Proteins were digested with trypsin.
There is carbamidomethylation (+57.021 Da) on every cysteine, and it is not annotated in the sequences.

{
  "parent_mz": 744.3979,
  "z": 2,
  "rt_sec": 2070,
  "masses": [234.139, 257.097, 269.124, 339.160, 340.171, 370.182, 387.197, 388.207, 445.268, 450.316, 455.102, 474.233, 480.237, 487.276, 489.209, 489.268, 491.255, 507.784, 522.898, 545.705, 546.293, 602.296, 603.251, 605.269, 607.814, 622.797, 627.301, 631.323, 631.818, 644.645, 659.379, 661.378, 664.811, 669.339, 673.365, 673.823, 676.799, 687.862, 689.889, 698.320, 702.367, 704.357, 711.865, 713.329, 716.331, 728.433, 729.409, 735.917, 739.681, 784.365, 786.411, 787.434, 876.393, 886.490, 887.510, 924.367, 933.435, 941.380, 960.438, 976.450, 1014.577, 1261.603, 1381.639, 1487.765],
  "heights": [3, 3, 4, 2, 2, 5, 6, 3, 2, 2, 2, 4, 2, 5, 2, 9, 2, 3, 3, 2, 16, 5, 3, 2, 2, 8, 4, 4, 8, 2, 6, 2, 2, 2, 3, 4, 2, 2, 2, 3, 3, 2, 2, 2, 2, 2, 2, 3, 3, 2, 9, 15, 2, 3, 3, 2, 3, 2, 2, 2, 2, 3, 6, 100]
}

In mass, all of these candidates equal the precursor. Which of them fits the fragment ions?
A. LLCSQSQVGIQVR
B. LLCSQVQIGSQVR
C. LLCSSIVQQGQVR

The peptide is LLCSQVQIGSQVR (B).

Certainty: 99%
Peaks accounted for: 387.197: b3 | 474.233: b4 | 489.268: y4 | 507.784: y9++ | 546.293: y5 | 602.296: b5 | 622.797: y11-NH3++ | 631.323: y11++ | 659.379: y6 | 687.862: y12++ | 787.434: y7 | 886.490: y8 | 1014.577: y9 | 1261.603: y11